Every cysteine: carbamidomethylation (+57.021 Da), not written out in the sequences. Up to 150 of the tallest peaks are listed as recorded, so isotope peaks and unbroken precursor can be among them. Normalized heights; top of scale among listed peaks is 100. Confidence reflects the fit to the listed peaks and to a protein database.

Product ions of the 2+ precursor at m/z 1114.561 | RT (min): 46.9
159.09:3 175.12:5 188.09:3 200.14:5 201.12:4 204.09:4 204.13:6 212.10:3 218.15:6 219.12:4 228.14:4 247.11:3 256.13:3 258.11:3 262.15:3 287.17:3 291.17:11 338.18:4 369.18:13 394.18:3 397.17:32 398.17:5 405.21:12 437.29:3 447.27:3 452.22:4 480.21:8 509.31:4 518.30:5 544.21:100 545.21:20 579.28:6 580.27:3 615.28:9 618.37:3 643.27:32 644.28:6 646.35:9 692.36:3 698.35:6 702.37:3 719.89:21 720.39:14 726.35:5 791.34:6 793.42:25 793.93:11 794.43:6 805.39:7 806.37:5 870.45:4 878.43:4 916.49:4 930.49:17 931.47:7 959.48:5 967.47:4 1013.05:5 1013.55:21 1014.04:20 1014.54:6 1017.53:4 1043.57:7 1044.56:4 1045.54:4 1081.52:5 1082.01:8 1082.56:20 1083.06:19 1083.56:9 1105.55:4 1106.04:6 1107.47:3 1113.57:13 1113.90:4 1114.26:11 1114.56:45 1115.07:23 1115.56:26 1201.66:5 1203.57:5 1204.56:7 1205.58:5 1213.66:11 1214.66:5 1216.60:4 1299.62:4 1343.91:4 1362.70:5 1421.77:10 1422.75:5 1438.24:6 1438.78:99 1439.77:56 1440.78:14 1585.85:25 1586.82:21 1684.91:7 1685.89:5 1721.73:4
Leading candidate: [-17.0265]-QGDIM[+15.9949]VFPQGLLHFQINSGK
Posterior probability: 99%
Modifications: cyclisation to pyroglutamate on the N-terminus and oxidation on M5
Bond coverage: 13 of 19
Observed mass: 2227.107 Da
Matched peaks:
204.13 → y2
291.17 → y3
405.21 → y4
518.30 → y5
646.35 → y6
793.42 → y7
930.49 → y8
1043.57 → y9
1213.66 → y11
1438.78 → y13
719.89 → y13^2+
1585.85 → y14
1684.91 → y15
916.49 → y16^2+
397.17 → b4
544.21 → b5
643.27 → b6
1421.77 → y13-17
480.21 → b5-64
579.28 → b6-64
726.35 → b7-64
369.18 → a4
615.28 → a6
1082.56 → precursor-64^2+
1105.55 → precursor-18^2+
1114.56 → precursor^2+
200.14 → internal-IN-28
219.12 → internal-M[+15.9949]V-28
228.14 → internal-IN
247.11 → internal-M[+15.9949]V
394.18 → internal-M[+15.9949]VF
509.31 → internal-PQGLL
398.17 → b4 13C
545.21 → b5 13C
644.28 → b6 13C
720.39 → y13^2+ 13C
794.43 → y7 13C
1083.06 → precursor-64^2+ 13C
1083.56 → precursor-64^2+ 13C2
1115.07 → precursor^2+ 13C
1115.56 → precursor^2+ 13C2
1214.66 → y11 13C
1439.77 → y13 13C
1440.78 → y13 13C2

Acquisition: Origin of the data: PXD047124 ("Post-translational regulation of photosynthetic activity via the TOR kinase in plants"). Species: Nicotiana benthamiana. The enzyme used for digestion was trypsin. Run on Q Exactive, fragmented with HCD.